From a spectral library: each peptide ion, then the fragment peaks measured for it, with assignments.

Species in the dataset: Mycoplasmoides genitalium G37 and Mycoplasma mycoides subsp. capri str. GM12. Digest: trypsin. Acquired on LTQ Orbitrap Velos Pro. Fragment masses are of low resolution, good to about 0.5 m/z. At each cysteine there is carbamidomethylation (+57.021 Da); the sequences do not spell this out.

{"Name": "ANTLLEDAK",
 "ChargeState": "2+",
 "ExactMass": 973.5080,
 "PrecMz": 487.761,
 "msms": [[186.09,24],[228.23,25],[260.25,33],[342.31,25],[382.36,26,"b4-H2O"],[383.34,22],[386.51,53],[400.33,22,"b4"],[402.07,26],[454.58,28],[457.45,24],[462.34,38,"y4"],[464.52,32],[469.21,50],[470.40,155],[471.56,73],[473.65,24],[474.92,30],[478.14,175],[479.01,999,"parent-H2O++"],[479.85,42],[517.15,24],[519.45,31],[535.55,24],[575.49,105,"y5"],[580.68,29],[605.55,72],[620.67,22],[624.85,28],[642.79,23],[688.61,103,"y6"],[701.53,32],[740.56,22,"b7-NH3"],[744.69,23],[745.75,24],[771.66,28,"y7-H2O"],[772.63,42,"y7-NH3"],[773.68,28],[789.61,106,"y7"],[883.92,27]]}
Confidence: 0.98